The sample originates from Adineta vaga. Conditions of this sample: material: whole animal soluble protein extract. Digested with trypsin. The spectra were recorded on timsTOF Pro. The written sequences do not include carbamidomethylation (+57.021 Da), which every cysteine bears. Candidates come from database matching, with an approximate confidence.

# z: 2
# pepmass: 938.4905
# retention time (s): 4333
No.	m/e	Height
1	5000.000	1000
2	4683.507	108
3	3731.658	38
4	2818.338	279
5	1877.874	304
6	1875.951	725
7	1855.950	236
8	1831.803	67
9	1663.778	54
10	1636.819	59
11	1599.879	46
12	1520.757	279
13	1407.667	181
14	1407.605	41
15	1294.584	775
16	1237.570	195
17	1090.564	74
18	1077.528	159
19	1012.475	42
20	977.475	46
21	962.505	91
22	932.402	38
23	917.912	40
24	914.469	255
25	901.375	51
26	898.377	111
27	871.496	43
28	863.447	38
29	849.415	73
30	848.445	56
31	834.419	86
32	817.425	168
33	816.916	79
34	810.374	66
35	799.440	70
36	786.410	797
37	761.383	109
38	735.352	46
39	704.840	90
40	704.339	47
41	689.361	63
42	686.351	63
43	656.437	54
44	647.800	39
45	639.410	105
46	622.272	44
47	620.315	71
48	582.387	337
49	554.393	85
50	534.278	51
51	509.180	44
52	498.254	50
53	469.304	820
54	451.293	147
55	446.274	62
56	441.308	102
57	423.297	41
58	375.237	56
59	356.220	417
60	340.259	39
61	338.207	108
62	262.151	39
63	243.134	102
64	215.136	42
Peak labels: a2 (215.136) | b2 (243.134) | y2 (262.151) | b3-H2O (338.207) | internal-ILL (340.259) | b3 (356.220) | y3 (375.237) | a4 (441.308) | y4 (446.274) | b4-H2O (451.293) | b4 (469.304) | internal-GCYQ (509.180) | a5 (554.393) | b5 (582.387) | b6 (639.410) | y11²⁺ (647.800) | y6 (689.361) | y12²⁺ (704.339) | y7 (786.410) | b7 (799.440) | y14²⁺ (817.425) | y8 (914.469) | b8 (962.505) | y9 (1077.528) | b9 (1090.564) | y10 (1237.570) | y11 (1294.584) | y12 (1407.667) | y13 (1520.757)
Candidate: EILLIGCYQPNEALSR (99%)
Mods: only the fixed ones; Calculated mass: 1874.9560 Da; Mass error: +5.5 ppm; Bond coverage: 12 of 15; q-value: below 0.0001; Neutral mass: 1874.966 Da